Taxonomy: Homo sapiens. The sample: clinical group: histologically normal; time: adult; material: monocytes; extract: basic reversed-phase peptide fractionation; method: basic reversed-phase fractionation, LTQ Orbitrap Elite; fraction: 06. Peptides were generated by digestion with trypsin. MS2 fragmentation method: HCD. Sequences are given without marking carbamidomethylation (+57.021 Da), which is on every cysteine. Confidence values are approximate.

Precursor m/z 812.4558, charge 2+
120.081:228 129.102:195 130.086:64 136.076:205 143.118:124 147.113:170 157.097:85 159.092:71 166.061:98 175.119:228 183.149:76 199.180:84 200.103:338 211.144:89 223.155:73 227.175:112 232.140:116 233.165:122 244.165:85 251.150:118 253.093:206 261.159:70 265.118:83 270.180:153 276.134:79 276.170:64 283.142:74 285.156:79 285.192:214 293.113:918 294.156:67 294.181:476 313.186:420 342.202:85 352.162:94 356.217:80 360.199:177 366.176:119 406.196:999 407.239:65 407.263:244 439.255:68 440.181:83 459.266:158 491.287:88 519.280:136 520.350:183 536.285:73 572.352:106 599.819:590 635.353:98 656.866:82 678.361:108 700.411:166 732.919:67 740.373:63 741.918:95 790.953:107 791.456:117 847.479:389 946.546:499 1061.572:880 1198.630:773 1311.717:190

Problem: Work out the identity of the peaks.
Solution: 120.081 imm F, 129.102 int. VG-CO, 157.097 int. VG, 175.119 y1+, 199.180 int. LI-CO, 200.103 b2+, 223.155 int. IH-CO, 227.175 int. LI, 232.140 y2+, 251.150 int. IH, 253.093 int. HD, 270.180 int. LVG, 276.134 int. FQ, 285.156 int. VGAG, 285.192 a3+, 313.186 b3+, 352.162 int. HDV, 360.199 y4+, 366.176 int. IHD, 459.266 y5+, 572.352 y6+, 599.819 y11++, 678.361 b6+, 700.411 y7+, 847.479 y8+, 946.546 y9+, 1061.572 y10+, 1198.630 y11+, 1311.717 y12+

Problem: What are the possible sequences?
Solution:
* [+43.0058]-VGLIHDVFQLVGAGR, 99%

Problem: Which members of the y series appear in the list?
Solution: y1, y2, y4, y5, y6, y7, y8, y9, y10, y11 and y12.